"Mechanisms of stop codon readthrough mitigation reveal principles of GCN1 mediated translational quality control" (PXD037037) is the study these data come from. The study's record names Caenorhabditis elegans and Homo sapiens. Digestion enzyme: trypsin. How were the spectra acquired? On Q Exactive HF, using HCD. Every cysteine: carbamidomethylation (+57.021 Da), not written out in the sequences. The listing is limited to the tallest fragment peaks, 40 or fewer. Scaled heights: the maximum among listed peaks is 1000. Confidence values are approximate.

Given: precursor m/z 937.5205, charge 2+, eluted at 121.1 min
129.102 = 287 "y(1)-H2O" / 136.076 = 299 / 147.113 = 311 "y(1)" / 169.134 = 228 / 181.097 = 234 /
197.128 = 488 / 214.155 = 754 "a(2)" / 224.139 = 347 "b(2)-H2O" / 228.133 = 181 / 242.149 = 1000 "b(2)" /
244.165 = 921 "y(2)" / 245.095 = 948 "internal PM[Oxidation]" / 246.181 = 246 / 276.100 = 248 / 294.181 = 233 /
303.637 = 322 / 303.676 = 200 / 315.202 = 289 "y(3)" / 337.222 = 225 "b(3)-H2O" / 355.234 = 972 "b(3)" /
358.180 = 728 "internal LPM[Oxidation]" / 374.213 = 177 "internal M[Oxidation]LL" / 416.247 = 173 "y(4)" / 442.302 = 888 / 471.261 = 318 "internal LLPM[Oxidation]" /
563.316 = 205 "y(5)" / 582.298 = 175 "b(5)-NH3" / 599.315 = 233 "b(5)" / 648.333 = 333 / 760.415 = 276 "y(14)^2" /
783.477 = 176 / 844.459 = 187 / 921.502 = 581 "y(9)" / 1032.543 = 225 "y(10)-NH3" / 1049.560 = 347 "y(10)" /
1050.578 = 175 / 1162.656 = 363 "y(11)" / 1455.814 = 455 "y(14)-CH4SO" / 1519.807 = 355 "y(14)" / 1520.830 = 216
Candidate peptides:
1) QLLPM[Oxidation]LLQGTSIFTAPK (0.99)
Chemical formula: C86H144N20O24S | Precursor error: -6.3 ppm | Source protein: Helicase MOV-10 (MOV10, Q9HCE1) | Location: 302-318 | Taxon: Homo sapiens